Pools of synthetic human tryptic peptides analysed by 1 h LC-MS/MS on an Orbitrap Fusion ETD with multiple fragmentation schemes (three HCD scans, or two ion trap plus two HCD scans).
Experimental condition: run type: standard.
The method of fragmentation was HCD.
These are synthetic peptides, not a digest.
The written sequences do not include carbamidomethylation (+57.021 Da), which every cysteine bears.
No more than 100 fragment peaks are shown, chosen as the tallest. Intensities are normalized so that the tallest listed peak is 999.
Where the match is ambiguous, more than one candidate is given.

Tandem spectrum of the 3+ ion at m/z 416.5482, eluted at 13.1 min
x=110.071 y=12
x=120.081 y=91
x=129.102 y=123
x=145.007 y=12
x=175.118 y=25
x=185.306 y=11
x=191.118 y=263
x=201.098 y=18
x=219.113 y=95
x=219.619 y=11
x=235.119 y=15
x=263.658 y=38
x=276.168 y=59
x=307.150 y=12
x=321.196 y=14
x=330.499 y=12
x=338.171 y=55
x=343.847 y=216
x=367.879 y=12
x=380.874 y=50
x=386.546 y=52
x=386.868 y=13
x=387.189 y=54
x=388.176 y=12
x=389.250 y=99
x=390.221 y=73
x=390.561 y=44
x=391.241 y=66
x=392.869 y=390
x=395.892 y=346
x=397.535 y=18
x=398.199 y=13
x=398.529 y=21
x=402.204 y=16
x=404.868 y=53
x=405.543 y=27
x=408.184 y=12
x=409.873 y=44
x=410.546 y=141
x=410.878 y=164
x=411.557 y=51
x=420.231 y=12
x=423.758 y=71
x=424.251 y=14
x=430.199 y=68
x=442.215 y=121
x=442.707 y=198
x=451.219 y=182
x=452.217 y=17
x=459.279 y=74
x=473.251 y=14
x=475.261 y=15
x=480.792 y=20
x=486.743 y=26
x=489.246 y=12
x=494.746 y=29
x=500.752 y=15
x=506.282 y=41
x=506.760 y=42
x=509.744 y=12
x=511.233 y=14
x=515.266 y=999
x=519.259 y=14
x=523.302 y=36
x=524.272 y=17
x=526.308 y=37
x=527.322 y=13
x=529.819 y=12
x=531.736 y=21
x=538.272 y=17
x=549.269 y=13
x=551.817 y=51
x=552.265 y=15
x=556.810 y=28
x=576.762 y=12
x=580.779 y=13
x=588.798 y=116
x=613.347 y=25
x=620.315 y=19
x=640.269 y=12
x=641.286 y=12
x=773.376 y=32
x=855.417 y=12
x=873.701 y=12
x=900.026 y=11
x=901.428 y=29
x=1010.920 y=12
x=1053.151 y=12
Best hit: AFKQCSHLTR
Chance of being right: 0.99
Modified residues: only the fixed ones; Precursor mass error: -1.0 ppm; Precursor neutral mass: 1246.623 Da; Order not shown by the fragments: none
Identified fragments: 175.118: y1+ | 276.168: y2+ | 389.250: y3+ | 526.308: y4+ | 263.658: y4++ | 613.347: y5+ | 773.376: y6+ | 387.189: y6++ | 901.428: y7+ | 451.219: y7++ | 515.266: y8++ | 343.847: y8+++ | 588.798: y9++ | 392.869: y9+++ | 219.113: b2+ | 475.261: b4+ | 430.199: b7++ | 486.743: b8++ | 442.215: y7-H2O++ | 442.707: y7-NH3++ | 506.760: y8-NH3++ | 191.118: a2+ | 410.546: parent-H2O+++ | 410.878: parent-NH3+++ | 110.071: imm(H) | 120.081: imm(F)